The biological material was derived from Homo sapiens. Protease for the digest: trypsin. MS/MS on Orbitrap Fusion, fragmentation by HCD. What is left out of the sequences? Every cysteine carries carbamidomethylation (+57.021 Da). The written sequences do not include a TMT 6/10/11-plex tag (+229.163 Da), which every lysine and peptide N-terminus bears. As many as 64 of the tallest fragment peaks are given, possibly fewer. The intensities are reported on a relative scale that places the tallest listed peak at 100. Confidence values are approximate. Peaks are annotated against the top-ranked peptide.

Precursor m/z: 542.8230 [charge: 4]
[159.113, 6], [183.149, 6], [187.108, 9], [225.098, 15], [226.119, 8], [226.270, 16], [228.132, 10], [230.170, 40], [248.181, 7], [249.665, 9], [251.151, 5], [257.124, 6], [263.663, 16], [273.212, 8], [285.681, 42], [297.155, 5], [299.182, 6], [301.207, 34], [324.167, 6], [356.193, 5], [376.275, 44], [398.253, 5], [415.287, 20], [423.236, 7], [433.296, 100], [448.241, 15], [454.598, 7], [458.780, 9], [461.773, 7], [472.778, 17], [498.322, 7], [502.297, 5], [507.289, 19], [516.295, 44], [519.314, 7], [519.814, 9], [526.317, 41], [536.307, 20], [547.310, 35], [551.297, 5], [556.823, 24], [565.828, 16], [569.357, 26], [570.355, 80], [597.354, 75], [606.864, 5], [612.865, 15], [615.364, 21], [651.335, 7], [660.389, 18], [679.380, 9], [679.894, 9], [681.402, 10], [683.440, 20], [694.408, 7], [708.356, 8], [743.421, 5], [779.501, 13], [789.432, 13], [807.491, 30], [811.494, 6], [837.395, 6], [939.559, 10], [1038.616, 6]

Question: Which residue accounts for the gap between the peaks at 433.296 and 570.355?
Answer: Measured gap 137.059 versus residue mass 137.059: a match to histidine (H).

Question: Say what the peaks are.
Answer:
y1 376.275
y2 433.296
y3 570.355
y3(2+) 285.681
y4 683.440
y5 811.494
y6 939.559
y7 1038.616
y7(2+) 519.814
y9(2+) 612.865
y10(3+) 454.598
b1 301.207
b3 526.317
b4 597.354
b5 694.408
b6 807.491
b7(2+) 472.778
b8(2+) 516.295
b9(2+) 565.828
b10(2+) 615.364
b12(2+) 743.421
y2-18 415.287
y6-17(2+) 461.773
b8-18(2+) 507.289
b9-18(2+) 556.823
a1 273.212
a3 498.322
a4 569.357
a6 779.501
int SV-28 159.113
int SV 187.108
int HS 225.098
int PQ 226.119
int VQ 228.132
int LH 251.151
int QQ 257.124
int PQA 297.155
int HSV 324.167
int VQQ 356.193
int HSVV 423.236
cleaved tag 230.170

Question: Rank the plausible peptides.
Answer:
1. APQAPLHSVVQQLHGK [very strong, 99%]

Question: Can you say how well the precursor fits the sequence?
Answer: By calculation the m/z is 542.8231, which means an error of -0.1 ppm.

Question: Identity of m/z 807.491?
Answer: m/z 807.491 represents b6, namely the first 6 residues (APQAPL), charge 1+.